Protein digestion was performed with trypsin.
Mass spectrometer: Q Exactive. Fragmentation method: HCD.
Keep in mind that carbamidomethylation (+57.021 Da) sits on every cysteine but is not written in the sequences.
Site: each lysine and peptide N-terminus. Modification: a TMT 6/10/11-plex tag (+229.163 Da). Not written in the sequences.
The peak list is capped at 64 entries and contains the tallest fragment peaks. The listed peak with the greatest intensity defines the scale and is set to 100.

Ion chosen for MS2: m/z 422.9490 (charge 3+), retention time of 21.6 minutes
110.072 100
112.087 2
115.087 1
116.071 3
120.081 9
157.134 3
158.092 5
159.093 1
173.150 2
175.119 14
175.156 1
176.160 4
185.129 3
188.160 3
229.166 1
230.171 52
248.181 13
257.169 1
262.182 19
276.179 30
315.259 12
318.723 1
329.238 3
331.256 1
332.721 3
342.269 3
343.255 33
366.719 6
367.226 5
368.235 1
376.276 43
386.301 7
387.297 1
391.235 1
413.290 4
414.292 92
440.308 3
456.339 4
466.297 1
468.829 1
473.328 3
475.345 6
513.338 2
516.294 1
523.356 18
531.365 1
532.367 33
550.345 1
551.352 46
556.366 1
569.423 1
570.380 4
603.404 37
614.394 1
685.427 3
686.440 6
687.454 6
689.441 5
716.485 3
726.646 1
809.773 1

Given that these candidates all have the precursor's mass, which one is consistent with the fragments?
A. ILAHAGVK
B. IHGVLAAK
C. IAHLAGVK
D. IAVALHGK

Answer: C (IAHLAGVK). b and y ions that find a matching peak: 8 for A, 2 for B, 10 for C and 3 for D.

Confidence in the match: very high, 99%
Peak labels: 110.072 imm. H, 157.134 internal LA-CO, 185.129 internal LA, 230.171 tag ion, 276.179 b3++, 315.259 a1, 332.721 b4++, 343.255 b1, 376.276 y1, 386.301 a2, 414.292 b2, 475.345 y2, 523.356 a3, 532.367 y3, 551.352 b3, 603.404 y4, 716.485 y5